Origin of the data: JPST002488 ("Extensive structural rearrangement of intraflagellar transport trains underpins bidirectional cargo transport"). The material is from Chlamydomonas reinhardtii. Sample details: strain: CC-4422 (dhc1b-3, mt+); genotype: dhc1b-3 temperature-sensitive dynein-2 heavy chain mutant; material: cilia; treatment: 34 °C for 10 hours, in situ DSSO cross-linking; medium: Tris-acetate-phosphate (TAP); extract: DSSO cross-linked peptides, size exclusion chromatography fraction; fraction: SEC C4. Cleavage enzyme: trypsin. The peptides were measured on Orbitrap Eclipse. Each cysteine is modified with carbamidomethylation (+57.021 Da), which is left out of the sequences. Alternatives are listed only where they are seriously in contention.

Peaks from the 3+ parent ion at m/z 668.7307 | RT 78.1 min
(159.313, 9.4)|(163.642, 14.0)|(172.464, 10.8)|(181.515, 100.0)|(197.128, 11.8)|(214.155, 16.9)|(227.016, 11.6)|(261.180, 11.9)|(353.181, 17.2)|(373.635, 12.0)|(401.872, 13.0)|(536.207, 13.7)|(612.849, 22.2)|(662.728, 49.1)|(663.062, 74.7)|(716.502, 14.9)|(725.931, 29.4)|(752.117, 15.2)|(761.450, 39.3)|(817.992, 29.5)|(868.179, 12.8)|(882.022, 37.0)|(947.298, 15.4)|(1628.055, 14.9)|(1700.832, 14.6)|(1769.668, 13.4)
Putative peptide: QLQLALLLRPMDGVLPAR
Probability correct: 90%
Molecular formula: C90H158N26O23S | Monoisotopic mass: 2003.1714 Da | Bond coverage: 5 of 17 | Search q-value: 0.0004
Assigned peaks: 214.155 a2, 353.181 b3-NH3, 612.849 y11 2+, 662.728 precursor-H2O 3+, 663.062 precursor-NH3 3+, 725.931 y13 2+, 761.450 y14 2+, 817.992 y15 2+, 882.022 y16 2+